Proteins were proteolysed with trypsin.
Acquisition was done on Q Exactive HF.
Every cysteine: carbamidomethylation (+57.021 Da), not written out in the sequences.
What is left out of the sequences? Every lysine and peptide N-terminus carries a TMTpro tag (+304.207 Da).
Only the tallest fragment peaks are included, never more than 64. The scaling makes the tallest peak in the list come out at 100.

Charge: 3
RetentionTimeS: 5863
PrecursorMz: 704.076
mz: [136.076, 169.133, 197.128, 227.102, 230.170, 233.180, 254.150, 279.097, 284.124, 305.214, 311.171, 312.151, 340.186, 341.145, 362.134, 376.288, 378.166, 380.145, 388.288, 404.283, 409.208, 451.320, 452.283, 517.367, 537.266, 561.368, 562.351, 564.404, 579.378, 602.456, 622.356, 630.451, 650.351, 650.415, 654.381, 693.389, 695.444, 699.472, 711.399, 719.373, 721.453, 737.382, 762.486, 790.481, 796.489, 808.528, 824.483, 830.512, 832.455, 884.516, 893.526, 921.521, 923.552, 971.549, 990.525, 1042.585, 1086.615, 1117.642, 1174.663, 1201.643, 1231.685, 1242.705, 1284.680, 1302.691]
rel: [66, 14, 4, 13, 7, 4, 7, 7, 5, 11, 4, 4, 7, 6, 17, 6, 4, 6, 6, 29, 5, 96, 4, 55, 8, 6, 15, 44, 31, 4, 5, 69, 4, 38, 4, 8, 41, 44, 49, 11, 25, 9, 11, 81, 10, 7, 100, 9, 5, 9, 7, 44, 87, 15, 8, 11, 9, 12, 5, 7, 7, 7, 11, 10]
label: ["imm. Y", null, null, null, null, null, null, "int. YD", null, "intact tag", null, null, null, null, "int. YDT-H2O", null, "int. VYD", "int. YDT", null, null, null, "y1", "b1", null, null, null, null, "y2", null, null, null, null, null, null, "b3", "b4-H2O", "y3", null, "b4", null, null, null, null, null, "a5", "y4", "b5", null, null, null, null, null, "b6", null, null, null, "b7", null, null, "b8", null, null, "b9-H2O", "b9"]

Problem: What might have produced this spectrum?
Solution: FTTGLVYDTLMLK
Conf.: 0.99

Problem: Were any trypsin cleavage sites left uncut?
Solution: There are none.